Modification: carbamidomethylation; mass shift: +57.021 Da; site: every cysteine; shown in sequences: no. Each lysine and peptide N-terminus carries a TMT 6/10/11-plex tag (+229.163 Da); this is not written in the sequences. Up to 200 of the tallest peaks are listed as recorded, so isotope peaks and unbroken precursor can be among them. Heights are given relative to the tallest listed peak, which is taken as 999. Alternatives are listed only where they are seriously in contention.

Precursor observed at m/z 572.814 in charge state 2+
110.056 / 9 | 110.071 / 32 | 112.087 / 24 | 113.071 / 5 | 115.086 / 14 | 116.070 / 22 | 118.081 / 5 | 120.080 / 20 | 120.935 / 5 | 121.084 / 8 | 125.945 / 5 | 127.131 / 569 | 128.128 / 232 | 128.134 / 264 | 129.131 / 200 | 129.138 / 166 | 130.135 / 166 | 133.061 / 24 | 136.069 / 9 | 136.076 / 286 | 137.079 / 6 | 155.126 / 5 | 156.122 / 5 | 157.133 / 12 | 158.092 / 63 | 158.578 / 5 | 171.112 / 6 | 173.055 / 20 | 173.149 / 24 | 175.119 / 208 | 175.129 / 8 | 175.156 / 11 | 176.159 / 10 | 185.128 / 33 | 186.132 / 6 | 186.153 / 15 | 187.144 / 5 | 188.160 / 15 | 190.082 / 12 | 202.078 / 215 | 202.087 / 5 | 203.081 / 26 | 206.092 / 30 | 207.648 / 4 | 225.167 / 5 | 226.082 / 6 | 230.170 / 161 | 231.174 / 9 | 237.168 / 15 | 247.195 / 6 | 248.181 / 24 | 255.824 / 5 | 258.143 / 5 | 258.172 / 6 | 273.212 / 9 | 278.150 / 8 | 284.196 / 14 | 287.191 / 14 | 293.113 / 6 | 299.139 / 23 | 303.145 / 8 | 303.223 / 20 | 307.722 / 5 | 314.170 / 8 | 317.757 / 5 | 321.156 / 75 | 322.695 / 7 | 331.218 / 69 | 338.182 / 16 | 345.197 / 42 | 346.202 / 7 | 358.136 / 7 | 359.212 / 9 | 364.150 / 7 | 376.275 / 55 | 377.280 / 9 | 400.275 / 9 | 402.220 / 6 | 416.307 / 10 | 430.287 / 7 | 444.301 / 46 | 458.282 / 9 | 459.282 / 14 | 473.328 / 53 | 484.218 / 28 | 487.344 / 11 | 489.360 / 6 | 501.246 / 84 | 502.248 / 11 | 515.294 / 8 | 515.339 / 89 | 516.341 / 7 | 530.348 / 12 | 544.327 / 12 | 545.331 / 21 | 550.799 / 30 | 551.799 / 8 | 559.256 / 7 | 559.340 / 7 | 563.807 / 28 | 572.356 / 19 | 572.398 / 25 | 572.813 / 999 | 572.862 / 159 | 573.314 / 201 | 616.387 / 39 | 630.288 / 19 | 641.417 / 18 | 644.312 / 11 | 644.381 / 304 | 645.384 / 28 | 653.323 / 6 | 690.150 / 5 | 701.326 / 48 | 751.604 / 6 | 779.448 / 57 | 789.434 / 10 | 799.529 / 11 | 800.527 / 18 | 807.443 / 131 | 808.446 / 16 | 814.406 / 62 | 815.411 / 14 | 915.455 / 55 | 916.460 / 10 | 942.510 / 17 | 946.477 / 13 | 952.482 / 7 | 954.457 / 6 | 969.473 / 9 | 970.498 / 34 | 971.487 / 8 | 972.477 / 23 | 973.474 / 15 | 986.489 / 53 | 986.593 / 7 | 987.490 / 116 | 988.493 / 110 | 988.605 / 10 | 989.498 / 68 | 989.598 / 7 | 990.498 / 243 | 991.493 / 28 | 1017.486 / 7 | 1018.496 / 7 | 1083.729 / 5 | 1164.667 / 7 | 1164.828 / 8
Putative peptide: TLAEYYR
Posterior probability: 99%
Mods: only the fixed ones
Molecular formula: C50[13C]4H82N11[15N]O15
Calculated monoisotopic mass: 1143.6127 Da
Share of listed intensity explained: 68%
Bond coverage: 6 of 6
Neutral mass: 1143.613 Da
Specificity: one end was not made by the enzyme
Peak identities: {"112.087": "imm. R-NH3", "127.131": "reporter ion", "128.128": "reporter ion", "128.134": "reporter ion", "129.131": "reporter ion", "129.138": "reporter ion", "130.135": "reporter ion", "136.076": "imm. Y", "137.079": "imm. Y 13C", "157.133": "internal-LA-CO", "158.092": "y1-NH3", "175.119": "y1", "185.128": "internal-LA", "186.132": "internal-LA 13C", "230.170": "cleaved tag", "231.174": "cleaved tag 13C", "293.113": "internal-EY", "303.223": "a1", "314.170": "internal-LAE", "321.156": "y2-NH3", "331.218": "b1", "338.182": "y2", "364.150": "internal-AEY", "416.307": "a2", "444.301": "b2", "484.218": "y3-NH3", "487.344": "a3", "501.246": "y3", "502.248": "y3 13C", "515.339": "b3", "516.341": "b3 13C", "563.807": "precursor-H2O++", "572.813": "precursor++", "573.314": "precursor++ 13C", "616.387": "a4", "630.288": "y4", "644.381": "b4", "645.384": "b4 13C", "701.326": "y5", "779.448": "a5", "789.434": "b5-H2O", "807.443": "b5", "808.446": "b5 13C", "814.406": "y6", "815.411": "y6 13C"}

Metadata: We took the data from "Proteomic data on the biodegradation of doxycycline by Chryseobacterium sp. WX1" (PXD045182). Sample from Chryseobacterium sp. P567. Sample conditions: strain: WX1; material: cells; time: 24 h; medium: doxycycline degradation medium. Proteins were cut into peptides with trypsin. Fragmentation was carried out by HCD, with Orbitrap Exploris 480 as the instrument.